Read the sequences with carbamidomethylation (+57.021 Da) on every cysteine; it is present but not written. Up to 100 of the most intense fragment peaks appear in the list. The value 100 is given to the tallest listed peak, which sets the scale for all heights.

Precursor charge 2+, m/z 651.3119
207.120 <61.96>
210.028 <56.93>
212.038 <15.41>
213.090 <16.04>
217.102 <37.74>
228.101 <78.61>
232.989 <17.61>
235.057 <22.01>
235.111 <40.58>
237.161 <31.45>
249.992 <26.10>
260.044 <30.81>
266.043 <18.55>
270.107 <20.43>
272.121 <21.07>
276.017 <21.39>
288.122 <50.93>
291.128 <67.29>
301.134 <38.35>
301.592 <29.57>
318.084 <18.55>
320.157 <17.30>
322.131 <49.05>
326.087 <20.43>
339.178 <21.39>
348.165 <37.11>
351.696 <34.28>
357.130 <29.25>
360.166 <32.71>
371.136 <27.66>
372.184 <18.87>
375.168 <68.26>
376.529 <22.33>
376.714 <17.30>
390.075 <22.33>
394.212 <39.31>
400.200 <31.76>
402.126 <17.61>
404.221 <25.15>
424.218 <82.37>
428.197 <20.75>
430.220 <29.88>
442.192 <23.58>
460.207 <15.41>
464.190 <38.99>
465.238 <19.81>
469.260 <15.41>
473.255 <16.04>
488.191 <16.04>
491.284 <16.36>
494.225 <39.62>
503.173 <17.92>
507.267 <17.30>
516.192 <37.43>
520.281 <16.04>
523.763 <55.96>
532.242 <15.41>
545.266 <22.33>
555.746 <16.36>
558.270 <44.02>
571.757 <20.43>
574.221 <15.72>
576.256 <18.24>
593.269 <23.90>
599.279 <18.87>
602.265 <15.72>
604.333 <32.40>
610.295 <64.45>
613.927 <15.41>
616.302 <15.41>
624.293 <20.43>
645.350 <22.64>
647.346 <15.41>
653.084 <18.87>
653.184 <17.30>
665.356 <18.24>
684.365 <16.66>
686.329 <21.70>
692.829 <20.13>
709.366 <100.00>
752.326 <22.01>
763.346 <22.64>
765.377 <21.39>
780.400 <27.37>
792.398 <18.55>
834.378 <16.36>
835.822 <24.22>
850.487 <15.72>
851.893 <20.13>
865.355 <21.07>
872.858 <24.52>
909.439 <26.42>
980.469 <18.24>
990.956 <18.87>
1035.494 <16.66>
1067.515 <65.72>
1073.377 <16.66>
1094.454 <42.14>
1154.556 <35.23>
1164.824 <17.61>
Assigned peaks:
  709.366 y5
  424.218 y3
  375.168 b4-H2O
  1067.515 y9
  610.295 y4
  235.111 b2
  1154.556 y10
  780.400 y6
  909.439 y7
  593.269 y4-NH3
  980.469 y8
Interpretation: FSSAEAVWNYK [0.99]
Theoretical neutral mass: 1300.6088 Da
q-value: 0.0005
Species: Saccharomyces cerevisiae

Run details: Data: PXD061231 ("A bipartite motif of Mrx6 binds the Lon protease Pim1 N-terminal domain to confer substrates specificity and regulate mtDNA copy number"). Species: Saccharomyces cerevisiae. The sample: material: mitochondria. Protease for the digest: trypsin. Mass spectrometer used: impact II. Fragment peaks have been charge-reduced to 1+ wherever their charge could be determined.